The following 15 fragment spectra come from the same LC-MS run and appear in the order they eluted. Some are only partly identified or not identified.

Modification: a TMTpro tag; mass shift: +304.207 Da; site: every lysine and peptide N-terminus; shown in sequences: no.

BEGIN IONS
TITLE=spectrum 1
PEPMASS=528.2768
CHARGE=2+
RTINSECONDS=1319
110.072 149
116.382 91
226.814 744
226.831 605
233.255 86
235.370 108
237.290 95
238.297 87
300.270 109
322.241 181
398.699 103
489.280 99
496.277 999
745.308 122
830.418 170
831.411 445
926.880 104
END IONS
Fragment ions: nothing assigned
Sequence: unknown

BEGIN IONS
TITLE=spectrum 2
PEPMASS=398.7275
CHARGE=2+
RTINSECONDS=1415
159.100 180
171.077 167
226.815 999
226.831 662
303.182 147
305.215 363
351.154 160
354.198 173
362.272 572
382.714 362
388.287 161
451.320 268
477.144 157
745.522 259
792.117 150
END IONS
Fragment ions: nothing assigned
Sequence: no peptide assigned

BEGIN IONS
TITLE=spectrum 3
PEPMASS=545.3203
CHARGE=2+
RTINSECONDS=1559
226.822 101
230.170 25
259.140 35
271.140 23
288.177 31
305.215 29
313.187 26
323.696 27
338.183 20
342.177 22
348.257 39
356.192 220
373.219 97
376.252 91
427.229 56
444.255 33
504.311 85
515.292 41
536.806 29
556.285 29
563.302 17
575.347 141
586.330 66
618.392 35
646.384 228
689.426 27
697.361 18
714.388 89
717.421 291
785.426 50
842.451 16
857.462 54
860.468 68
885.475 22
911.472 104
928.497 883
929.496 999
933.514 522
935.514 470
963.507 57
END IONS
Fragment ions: 373.22: y_3 | 444.26: y_4 | 515.29: y_5 | 586.33: y_6 | 714.39: y_7 | 376.25: b_1 | 504.31: b_2 | 575.35: b_3 | 646.38: b_4 | 717.42: b_5 | 259.14: y_2-17 | 356.19: y_3-17 | 427.23: y_4-17 | 697.36: y_7-17 | 348.26: a_1 | 618.39: a_4 | 689.43: a_5 | 536.81: p-17^2 | 271.14: int. QAA | 342.18: int. QAAA | 305.22: intact tag
Sequence: AQAAAPTR
Confidence in the match: 0.99
Other possibilities: none close

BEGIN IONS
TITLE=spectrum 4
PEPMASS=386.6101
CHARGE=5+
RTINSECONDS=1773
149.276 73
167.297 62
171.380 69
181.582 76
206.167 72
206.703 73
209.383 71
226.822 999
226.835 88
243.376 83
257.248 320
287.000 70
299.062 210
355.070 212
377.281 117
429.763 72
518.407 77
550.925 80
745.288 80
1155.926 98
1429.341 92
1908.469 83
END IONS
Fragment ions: nothing assigned
Sequence: unknown

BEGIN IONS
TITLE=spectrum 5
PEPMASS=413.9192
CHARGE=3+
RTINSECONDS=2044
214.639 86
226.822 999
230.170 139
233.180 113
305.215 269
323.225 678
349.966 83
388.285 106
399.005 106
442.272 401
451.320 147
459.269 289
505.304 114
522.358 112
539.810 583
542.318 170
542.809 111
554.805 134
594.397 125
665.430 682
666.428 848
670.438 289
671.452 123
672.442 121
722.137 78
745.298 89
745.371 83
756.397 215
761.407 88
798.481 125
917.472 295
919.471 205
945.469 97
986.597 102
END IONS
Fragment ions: nothing assigned
Sequence: none found

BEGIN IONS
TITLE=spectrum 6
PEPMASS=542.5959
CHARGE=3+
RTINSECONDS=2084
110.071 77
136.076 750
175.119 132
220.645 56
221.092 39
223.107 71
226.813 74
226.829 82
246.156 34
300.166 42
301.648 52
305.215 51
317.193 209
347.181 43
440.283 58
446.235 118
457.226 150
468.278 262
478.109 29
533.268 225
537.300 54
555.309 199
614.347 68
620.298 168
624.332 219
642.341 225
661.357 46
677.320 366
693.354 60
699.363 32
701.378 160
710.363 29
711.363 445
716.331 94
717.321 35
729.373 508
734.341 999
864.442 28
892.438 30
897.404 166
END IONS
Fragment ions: 175.12: y_1 | 246.16: y_2 | 317.19: y_3 | 446.24: y_4 | 533.27: y_5 | 620.30: y_6 | 677.32: y_7 | 734.34: y_8 | 897.40: y_9 | 468.28: b_1 | 555.31: b_2 | 642.34: b_3 | 729.37: b_4 | 892.44: b_5 | 300.17: y_3-17 | 301.65: y_6-18^2 | 716.33: y_8-18 | 717.32: y_8-17 | 537.30: b_2-18 | 624.33: b_3-18 | 711.36: b_4-18 | 440.28: a_1 | 614.35: a_3 | 701.38: a_4 | 864.44: a_5 | 221.09: int. YG | 136.08: immonium Y | 305.22: intact tag
Sequence: YSSSYGGSSEAAR
Confidence in the match: 0.99
Other possibilities: none close

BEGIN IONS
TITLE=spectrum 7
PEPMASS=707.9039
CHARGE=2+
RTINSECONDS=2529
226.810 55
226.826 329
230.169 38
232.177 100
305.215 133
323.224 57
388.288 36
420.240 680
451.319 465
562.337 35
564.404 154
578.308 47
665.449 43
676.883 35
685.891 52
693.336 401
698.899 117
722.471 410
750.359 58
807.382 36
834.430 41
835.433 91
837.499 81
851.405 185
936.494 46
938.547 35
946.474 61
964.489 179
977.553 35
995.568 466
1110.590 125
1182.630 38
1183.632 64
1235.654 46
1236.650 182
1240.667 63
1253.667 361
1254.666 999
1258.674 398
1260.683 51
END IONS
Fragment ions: 451.32: y_1 | 564.40: y_2 | 665.45: y_3 | 995.57: y_6 | 420.24: b_1 | 750.36: b_4 | 851.41: b_5 | 964.49: b_6 | 977.55: y_6-18 | 946.47: b_6-18 | 936.49: a_6 | 698.90: p-18^2 | 305.22: intact tag
Sequence: DTDNTLK
Confidence in the match: 0.55
Other possibilities: none close

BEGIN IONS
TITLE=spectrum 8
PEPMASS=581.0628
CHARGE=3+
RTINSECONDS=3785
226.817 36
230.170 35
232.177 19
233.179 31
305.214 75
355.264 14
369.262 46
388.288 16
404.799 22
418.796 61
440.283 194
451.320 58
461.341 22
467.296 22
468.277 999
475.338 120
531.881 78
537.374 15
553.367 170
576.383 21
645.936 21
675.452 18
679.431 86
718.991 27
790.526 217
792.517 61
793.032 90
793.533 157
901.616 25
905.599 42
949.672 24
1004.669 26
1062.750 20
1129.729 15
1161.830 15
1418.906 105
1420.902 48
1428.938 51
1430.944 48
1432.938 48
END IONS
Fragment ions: 451.32: y_1 | 679.43: y_3 | 792.52: y_4 | 905.60: y_5 | 1004.67: y_6 | 369.26: b_1^2 | 418.80: b_2^2 | 949.67: b_3 | 475.34: b_3^2 | 1062.75: b_4 | 531.88: b_4^2 | 1161.83: b_5 | 645.94: b_6^2 | 305.21: intact tag
Sequence: KVLIVEK
Confidence in the match: 0.95
Other possibilities: none close

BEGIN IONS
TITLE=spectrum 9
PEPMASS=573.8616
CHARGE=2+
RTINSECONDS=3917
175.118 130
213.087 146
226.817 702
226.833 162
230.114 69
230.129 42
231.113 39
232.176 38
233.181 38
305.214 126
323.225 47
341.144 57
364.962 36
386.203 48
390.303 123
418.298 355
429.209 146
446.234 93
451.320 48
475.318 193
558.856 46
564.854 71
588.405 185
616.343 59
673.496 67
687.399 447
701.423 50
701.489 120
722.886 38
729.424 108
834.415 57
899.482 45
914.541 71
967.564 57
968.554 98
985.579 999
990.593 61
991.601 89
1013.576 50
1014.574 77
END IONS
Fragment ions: 175.12: y_1 | 446.23: y_4 | 616.34: y_6 | 729.42: y_7 | 418.30: b_1 | 588.41: b_3 | 701.49: b_4 | 429.21: y_4-17 | 390.30: a_1 | 673.50: a_4 | 564.85: p-18^2 | 305.21: intact tag
Sequence: ILGIPSSR
Confidence in the match: 0.75
Other possibilities: none close

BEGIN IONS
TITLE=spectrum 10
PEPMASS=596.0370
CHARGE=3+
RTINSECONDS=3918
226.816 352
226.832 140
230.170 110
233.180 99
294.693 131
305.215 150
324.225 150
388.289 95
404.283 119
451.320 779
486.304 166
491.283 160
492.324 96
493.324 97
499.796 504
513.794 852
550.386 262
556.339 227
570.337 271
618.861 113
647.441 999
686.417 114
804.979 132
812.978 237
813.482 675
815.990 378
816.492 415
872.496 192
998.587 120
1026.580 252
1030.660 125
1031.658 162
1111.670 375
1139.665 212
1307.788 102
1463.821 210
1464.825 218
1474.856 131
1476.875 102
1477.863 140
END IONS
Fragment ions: 451.32: y_1 | 550.39: y_2 | 647.44: y_3 | 324.23: y_3^2 | 1026.58: b_5 | 513.79: b_5^2 | 1139.67: b_6 | 570.34: b_6^2 | 618.86: b_7^2 | 686.42: b_3-17 | 872.50: b_4-17 | 998.59: a_5 | 1111.67: a_6 | 305.22: intact tag
Sequence: IREWHLPVK
Confidence in the match: 0.99
Other possibilities: none close

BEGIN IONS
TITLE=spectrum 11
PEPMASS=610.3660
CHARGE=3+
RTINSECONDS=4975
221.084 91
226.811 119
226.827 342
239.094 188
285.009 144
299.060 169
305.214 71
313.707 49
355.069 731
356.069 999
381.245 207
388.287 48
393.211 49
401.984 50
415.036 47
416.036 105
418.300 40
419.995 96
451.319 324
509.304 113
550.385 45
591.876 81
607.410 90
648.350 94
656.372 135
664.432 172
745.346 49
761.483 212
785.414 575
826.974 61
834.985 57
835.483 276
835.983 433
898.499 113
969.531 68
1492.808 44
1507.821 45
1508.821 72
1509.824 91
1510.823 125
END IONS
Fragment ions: nothing assigned
Sequence: unidentified

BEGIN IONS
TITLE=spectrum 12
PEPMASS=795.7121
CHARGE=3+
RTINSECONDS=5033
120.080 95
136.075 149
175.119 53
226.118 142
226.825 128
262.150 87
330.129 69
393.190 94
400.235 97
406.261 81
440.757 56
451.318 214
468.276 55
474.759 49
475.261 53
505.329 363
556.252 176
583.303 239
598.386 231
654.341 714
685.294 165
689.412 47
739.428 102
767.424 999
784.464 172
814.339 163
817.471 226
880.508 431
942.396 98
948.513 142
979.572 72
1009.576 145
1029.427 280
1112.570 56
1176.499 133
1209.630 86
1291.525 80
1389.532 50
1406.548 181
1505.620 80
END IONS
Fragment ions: 175.12: y_1 | 262.15: y_2 | 393.19: y_3 | 556.25: y_4 | 685.29: y_5 | 814.34: y_6 | 942.40: y_7 | 1029.43: y_8 | 1176.50: y_9 | 1291.53: y_10 | 1406.55: y_11 | 1505.62: y_12 | 468.28: b_1 | 583.30: b_2 | 654.34: b_3 | 767.42: b_4 | 880.51: b_5 | 979.57: b_6 | 1209.63: b_8 | 1389.53: y_11-17 | 739.43: a_4 | 330.13: int. VDD | 120.08: immonium F | 136.08: immonium Y
Sequence: YDAILVDDFSQEEYMSR
Confidence in the match: 0.99
Other possibilities: none close
Probably co-isolated: TVPSQMYYTPQWFK, charge 3, m/z 795.43; its peaks: 451.32: y_1 | 505.33: b_2 | 598.39: y_2 | 689.41: b_4 | 784.46: y_3 | 817.47: b_5 | 948.51: b_6 | 1009.58: y_5

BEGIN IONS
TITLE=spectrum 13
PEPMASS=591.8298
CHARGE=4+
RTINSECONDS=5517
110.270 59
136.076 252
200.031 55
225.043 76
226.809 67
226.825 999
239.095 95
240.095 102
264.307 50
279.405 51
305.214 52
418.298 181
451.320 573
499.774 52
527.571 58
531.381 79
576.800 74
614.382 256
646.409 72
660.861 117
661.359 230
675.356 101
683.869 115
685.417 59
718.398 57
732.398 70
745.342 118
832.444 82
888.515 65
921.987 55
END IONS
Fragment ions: nothing assigned
Sequence: none found

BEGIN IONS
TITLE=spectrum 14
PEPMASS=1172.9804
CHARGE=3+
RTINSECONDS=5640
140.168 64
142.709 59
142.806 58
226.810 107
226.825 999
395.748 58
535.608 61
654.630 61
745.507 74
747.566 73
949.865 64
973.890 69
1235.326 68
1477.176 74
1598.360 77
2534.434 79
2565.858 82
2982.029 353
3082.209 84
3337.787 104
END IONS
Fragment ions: nothing assigned
Sequence: not identified

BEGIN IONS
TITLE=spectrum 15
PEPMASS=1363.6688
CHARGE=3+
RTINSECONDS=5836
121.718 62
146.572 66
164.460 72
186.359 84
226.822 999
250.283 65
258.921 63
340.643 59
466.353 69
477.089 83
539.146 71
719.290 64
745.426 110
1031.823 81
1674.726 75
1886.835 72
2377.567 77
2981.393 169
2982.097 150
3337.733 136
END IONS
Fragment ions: nothing assigned
Sequence: unidentified

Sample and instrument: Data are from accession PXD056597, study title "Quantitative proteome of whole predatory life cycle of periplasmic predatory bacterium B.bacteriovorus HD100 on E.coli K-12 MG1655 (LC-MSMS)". The sample is from Bdellovibrio bacteriovorus HD100. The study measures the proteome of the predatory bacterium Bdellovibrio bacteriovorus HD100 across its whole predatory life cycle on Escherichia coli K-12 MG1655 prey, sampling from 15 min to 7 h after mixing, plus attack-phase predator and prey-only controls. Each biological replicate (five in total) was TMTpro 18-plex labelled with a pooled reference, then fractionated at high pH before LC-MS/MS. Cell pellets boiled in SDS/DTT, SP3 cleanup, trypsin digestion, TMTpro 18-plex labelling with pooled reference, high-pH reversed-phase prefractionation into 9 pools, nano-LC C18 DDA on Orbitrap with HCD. Experimental condition: strain: HD100 and K-12 MG1655; material: cell pellet; genotype: wild type; medium: Ca/HEPES buffer. Digestion enzyme: trypsin. What were the spectra measured on? Orbitrap Fusion Lumos.